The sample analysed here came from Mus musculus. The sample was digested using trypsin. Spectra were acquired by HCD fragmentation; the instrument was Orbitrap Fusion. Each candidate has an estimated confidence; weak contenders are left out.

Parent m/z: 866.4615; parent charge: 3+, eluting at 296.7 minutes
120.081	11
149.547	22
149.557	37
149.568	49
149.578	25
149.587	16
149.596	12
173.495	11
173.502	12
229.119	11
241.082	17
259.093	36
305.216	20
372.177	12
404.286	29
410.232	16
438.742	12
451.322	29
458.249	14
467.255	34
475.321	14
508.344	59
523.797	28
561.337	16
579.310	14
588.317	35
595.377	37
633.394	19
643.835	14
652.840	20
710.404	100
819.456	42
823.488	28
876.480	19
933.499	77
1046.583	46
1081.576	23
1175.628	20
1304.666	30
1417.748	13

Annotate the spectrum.
229.119 int. VE; 241.082 int. EE-H2O; 259.093 int. EE; 305.216 tag ion; 372.177 int. LEE; 404.286 b1+; 451.322 y1+; 475.321 b2+; 508.344 y2+; 595.377 y3+; 633.394 b4+; 710.404 y4+; 819.456 b6+; 823.488 y5+; 876.480 b7+; 933.499 b8+; 1046.583 b9+; 1081.576 y7+; 1175.628 b10+; 1304.666 b11+; 1417.748 b12+

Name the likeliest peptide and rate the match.
(tmtpro)-VAGTGEGGLEELVEELN(deam)SGK(tmtpro)
Est. probability: 0.99

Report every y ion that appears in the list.
y1, y2, y3, y4, y5 and y7.

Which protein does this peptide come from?
Drebrin-like protein (Dbnl, Q62418), residues 42 to 61.